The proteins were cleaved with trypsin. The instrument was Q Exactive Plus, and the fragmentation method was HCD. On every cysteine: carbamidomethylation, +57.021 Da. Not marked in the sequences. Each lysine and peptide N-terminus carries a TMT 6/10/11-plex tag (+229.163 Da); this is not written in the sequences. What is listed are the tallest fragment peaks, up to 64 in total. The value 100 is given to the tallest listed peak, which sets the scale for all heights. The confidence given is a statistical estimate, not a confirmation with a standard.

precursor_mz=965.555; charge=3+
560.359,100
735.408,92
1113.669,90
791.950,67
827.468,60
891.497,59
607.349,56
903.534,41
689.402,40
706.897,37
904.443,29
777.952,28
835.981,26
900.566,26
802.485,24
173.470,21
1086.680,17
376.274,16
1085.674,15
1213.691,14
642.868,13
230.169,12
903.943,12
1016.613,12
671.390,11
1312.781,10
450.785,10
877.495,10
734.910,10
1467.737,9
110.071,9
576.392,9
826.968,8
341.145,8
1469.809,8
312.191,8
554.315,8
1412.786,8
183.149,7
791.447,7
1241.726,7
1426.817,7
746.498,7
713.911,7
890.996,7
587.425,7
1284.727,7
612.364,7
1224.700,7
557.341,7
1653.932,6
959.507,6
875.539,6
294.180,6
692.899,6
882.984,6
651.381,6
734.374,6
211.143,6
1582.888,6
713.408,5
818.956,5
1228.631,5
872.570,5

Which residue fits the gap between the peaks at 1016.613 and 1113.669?
A gap of 97.056 fits proline (P), residue mass 97.053.

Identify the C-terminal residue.
K (lysine).

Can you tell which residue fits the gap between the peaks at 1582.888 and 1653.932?
The distance between the peaks is 71.044, which fits the residue mass of alanine (A), 71.037.

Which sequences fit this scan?
KQGQPTDAQGIAQPITIEPSK - almost certain

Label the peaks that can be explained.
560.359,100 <y(3)>
735.408,92 <b(10)++>
1113.669,90 <y(8)>
791.950,67 <b(11)++>
827.468,60 <b(12)++>
891.497,59 <b(13)++>
607.349,56 <b(7)++>
903.534,41 <y(6)>
689.402,40 <y(4)>
706.897,37 <b(9)++>
904.443,29 <unknown>
777.952,28 <unknown>
835.981,26 <unknown>
900.566,26 <b(4)>
802.485,24 <y(5)>
173.470,21 <unknown>
1086.680,17 <unknown>
376.274,16 <y(1)>
1085.674,15 <unknown>
1213.691,14 <b(7)>
642.868,13 <b(8)++>
230.169,12 <whole tag>
903.943,12 <unknown>
1016.613,12 <y(7)>
671.390,11 <y(4)-H2O>
1312.781,10 <unknown>
450.785,10 <b(4)++>
877.495,10 <unknown>
734.910,10 <unknown>
1467.737,9 <unknown>
110.071,9 <unknown>
576.392,9 <unknown>
826.968,8 <unknown>
341.145,8 <unknown>
1469.809,8 <b(10)>
312.191,8 <int(PIT)>
554.315,8 <int(PITIE)>
1412.786,8 <b(9)>
183.149,7 <int(PI-CO)>
791.447,7 <unknown>
1241.726,7 <y(9)>
1426.817,7 <unknown>
746.498,7 <unknown>
713.911,7 <unknown>
890.996,7 <unknown>
587.425,7 <b(1)>
1284.727,7 <b(8)>
612.364,7 <y(9)-H2O++>
1224.700,7 <y(9)-NH3>
557.341,7 <y(8)++>
1653.932,6 <b(12)>
959.507,6 <unknown>
875.539,6 <unknown>
294.180,6 <int(PIT-H2O)>
692.899,6 <unknown>
882.984,6 <b(13)-NH3++>
651.381,6 <unknown>
734.374,6 <unknown>
211.143,6 <int(PI)>
1582.888,6 <b(11)>
713.408,5 <unknown>
818.956,5 <b(12)-NH3++>
1228.631,5 <unknown>
872.570,5 <a(4)>

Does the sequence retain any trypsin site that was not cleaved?
1, on the C-terminal side of K1.